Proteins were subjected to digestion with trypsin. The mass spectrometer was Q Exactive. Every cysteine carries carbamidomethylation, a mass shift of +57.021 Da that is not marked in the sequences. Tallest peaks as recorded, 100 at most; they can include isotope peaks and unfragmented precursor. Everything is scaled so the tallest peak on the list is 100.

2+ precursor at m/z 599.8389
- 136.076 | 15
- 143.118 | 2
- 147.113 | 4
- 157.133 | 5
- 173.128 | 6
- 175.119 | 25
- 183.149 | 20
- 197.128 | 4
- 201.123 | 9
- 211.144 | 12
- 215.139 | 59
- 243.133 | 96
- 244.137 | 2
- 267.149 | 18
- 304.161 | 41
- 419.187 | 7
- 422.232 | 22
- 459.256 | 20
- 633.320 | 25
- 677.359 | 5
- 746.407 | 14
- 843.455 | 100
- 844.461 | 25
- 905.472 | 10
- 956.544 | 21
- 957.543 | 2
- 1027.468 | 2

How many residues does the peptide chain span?
It contains 10 residues.

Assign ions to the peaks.
y1: 175.119
y2: 304.161
y3: 419.187
y5: 633.320
y6: 746.407
y7: 843.455
y7 2+: 422.232
y8: 956.544
b2: 243.133
a2: 215.139
int(LP-CO): 183.149
int(LP): 211.144
b2 iso1: 244.137
y7 iso1: 844.461
y8 iso1: 957.543

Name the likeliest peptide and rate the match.
#1 LELPLTLDER (confidence 99%)

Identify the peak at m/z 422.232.
That's y7 2+ at m/z 422.232, in other words the last 7 residues (PLTLDER), charge 2+.

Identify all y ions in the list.
y1, y2, y3, y5, y6, y7 and y8.

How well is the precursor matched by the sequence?
Expected m/z 599.8375; deviation +2.3 ppm.

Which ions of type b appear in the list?
b2.